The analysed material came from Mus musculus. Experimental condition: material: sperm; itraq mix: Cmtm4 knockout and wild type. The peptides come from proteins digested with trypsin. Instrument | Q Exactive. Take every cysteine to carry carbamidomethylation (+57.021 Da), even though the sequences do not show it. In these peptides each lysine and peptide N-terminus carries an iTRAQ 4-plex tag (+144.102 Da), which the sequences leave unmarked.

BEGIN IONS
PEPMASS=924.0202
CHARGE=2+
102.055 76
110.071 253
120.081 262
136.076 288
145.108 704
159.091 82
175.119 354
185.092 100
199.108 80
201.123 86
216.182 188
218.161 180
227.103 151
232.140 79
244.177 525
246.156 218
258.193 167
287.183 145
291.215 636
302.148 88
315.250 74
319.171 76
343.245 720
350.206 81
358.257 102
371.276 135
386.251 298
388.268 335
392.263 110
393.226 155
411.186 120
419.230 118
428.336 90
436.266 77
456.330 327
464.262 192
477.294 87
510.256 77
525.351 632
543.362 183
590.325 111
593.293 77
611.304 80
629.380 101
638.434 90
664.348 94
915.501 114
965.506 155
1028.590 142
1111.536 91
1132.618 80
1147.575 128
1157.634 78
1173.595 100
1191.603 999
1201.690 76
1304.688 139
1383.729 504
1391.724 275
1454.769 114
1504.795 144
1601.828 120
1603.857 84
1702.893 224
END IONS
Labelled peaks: 175.12 y1 | 232.14 y2 | 319.17 y3 | 664.35 y6 | 965.51 y9 | 1191.60 y11 | 1304.69 y12 | 1391.72 y13 | 1504.80 y14 | 1603.86 y15 | 244.18 b1 | 343.25 b2 | 456.33 b3 | 543.36 b4 | 302.15 y3-NH3 | 1173.60 y11-H2O | 525.35 b4-H2O | 638.43 b5-H2O | 216.18 a1 | 315.25 a2 | 428.34 a3 | 915.50 prec-NH3++ | 199.11 PE-CO internal | 201.12 IS internal | 227.10 PE internal | 102.06 imm(E) | 145.11 cleaved tag
Match: VVISLPETTVTMISGR
Probability correct: 0.99
Close rivals: n/a
Mass error: -5.3 ppm; Matched intensity: 52%; Backbone bonds with an ion: 10 of 15; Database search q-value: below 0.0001; Neutral mass: 1846.026 Da; Stretches of unproven order: P6-E7, T8-V10, T11-I13